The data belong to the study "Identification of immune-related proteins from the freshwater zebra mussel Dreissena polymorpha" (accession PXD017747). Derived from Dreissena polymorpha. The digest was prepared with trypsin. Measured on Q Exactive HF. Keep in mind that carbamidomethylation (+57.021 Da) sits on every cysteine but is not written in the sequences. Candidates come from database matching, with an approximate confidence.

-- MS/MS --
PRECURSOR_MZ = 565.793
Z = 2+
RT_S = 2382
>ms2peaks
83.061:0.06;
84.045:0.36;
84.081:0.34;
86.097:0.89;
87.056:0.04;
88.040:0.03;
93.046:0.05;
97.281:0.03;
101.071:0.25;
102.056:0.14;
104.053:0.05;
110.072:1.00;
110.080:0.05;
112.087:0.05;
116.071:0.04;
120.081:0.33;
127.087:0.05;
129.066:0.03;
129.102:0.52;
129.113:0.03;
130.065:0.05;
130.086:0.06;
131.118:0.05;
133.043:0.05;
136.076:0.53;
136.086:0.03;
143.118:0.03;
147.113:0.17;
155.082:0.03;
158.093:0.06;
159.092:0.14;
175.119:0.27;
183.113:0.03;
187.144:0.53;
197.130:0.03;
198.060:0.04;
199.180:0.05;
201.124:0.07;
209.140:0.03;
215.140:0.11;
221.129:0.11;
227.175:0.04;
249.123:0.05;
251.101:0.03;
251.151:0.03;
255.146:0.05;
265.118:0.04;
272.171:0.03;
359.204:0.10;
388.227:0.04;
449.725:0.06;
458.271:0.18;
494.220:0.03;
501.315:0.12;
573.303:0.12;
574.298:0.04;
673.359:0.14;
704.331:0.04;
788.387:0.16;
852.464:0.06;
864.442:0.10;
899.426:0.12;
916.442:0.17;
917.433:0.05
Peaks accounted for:
ion	m/z
y1	175.119
y3	388.227
y4	501.315
y6	673.359
y7	788.387
y8	916.442
b2	215.140
y1-NH3	158.093
y8-NH3	899.426
y8-H2O++	449.725
b2-H2O	197.130
a2	187.144
Q-NH3 immonium	84.045
L/I immonium	86.097
N immonium	87.056
D immonium	88.040
Q immonium	101.071
R-NH3 immonium	112.087
R immonium	129.113
Shortlist:
#1 TLQDGDLNVR, 0.99
Elemental formula: C46H79N15O18
Intensity explained: 40%
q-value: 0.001
From protein: TATA-binding protein interacting (TIP20) domain-containing protein (DPMN_021261, A0A9D4SBN0)
Location: 297-306
Taxon: Dreissena polymorpha
Residues whose order the peaks leave open: T1-L2, G5-D6, N8-V9